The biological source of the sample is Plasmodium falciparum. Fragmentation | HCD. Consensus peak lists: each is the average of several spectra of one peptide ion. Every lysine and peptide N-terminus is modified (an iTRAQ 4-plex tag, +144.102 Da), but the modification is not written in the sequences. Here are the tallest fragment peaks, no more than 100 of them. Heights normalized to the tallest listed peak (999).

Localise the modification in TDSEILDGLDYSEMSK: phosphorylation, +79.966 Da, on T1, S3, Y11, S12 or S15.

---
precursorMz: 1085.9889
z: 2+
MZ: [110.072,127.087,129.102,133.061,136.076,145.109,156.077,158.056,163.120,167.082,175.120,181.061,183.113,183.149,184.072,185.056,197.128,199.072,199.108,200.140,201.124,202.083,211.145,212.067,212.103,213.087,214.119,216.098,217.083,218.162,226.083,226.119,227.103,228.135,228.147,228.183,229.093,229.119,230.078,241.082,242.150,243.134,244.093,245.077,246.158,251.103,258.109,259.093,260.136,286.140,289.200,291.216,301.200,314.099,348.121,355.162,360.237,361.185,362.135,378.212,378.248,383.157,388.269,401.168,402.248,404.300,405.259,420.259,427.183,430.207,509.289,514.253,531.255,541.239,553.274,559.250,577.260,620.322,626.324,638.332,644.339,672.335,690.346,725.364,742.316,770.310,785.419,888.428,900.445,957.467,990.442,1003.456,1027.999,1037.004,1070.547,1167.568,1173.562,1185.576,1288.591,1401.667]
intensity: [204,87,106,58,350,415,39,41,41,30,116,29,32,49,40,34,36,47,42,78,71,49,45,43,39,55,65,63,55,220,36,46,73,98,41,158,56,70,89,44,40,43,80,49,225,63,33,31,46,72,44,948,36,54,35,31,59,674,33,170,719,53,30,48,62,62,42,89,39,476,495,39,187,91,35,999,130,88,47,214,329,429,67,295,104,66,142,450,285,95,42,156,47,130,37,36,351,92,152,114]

The modification resides on S3; written in full, TDS(ph)EILDGLDYSEMSK. S3, not T1, is consistent with b(1) at 246.158 and b(2) at 361.185. Modification at S3 explains y(6) at 888.428, y(7) at 1003.456 and y(9) at 1173.562; modification at Y11 does not. Judged by y(5) at 725.364, y(6) at 888.428 and y(9) at 1173.562, the fit is to S3 and not to S12.

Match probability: 0.99
Assigned peaks: 136.076 imm Y, 145.109 tag ion, 199.072 int SE-H2O, 201.124 int LD-CO, 217.083 int SE, 218.162 a(1), 229.119 int LD, 243.134 int EI, 246.158 b(1), 251.103 int YS, 286.140 int LDG, 291.216 y(1), 348.121 int SEM, 360.237 y(2)-H2O, 361.185 b(2), 378.248 y(2), 401.168 int DGLD, 430.207 b(3)-H3PO4, 509.289 y(3), 559.250 b(4)-H3PO4, 620.322 y(4)-H2O, 638.332 y(4), 672.335 b(5)-H3PO4, 725.364 y(5), 742.316 a(5), 770.310 b(5), 785.419 b(6)-H3PO4, 888.428 y(6), 900.445 b(7)-H3PO4, 957.467 b(8)-H3PO4, 1003.456 y(7), 1037.004 precursor-H3PO4 2+, 1070.547 b(9)-H3PO4, 1173.562 y(9), 1185.576 b(10)-H3PO4, 1288.591 y(10), 1401.667 y(11)